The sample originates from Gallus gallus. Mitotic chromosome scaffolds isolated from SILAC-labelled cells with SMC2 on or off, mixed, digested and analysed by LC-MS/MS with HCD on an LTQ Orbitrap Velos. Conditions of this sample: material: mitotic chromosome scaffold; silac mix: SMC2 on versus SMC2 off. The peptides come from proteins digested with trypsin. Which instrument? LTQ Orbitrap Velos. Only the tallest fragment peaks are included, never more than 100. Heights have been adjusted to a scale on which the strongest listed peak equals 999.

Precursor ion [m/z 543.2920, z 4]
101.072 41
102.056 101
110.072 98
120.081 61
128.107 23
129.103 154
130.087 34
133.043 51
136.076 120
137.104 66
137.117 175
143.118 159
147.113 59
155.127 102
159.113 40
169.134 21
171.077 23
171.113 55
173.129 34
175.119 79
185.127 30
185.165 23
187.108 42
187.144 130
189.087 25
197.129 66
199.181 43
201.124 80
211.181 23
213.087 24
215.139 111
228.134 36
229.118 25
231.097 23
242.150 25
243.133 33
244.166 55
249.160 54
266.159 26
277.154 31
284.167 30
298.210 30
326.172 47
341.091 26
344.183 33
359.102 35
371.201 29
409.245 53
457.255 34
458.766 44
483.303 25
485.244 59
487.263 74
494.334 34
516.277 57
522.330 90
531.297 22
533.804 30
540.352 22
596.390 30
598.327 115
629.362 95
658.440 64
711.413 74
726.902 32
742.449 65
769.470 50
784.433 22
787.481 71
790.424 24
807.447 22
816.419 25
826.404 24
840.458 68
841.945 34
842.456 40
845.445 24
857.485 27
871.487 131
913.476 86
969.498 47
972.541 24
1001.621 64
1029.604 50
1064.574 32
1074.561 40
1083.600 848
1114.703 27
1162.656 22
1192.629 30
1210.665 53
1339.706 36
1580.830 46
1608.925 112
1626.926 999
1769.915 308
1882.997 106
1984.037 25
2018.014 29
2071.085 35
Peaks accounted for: 101.072 (imm Q), 102.056 (imm E), 110.072 (imm H), 159.113 (a2), 185.127 (y1), 187.108 (b2), 298.210 (y2), 409.245 (y3-H2O), 726.902 (y11++), 841.945 (y13++), 1074.561 (y8), 1210.665 (y9), 1339.706 (y10), 1769.915 (y14), 1882.997 (y15), 1984.037 (y16), 2071.085 (y17)
Hits:
* VSTLSTELEK(+8)HR(+10)QESELR(+10) (confidence 90%)
Formula: C71[13C]18H152N18[15N]10O33 | Monoisotopic mass: 2169.1384 Da | Error: +0.2 ppm | Cleavages seen: 11 of 17 | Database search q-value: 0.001 | Neutral mass: 2169.139 Da